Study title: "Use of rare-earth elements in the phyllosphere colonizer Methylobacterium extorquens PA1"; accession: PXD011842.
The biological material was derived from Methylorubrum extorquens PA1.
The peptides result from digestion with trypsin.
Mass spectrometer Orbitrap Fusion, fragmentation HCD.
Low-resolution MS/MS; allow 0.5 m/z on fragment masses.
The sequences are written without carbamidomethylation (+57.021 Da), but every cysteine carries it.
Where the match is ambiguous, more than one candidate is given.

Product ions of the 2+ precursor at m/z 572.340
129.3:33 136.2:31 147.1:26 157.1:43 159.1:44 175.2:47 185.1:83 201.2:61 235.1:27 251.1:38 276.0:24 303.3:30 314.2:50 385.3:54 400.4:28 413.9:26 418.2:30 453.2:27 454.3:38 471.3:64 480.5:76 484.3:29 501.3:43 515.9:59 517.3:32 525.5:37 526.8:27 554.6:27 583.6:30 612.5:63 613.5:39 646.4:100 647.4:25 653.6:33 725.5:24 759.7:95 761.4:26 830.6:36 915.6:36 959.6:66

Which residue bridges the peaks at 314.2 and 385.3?
The difference is 71.1, which corresponds to alanine (A), residue mass 71.0.

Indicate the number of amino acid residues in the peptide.
A total of 10 residues.

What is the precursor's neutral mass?
First m/z − 1.00728, then × 2: 1142.665 Da.

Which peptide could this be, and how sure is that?
LAEAIELTRK, firm

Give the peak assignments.
147.1 (y(1)); 157.1 (a(2)); 185.1 (b(2)); 303.3 (y(2)); 314.2 (b(3)); 385.3 (b(4)); 480.5 (y(8)(2+)); 515.9 (y(9)(2+)); 517.3 (y(4)); 646.4 (y(5)); 647.4 (y(5) 13C); 759.7 (y(6)); 830.6 (y(7)); 959.6 (y(8))

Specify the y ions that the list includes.
y1, y2, y4, y5, y6, y7, y8 and y9.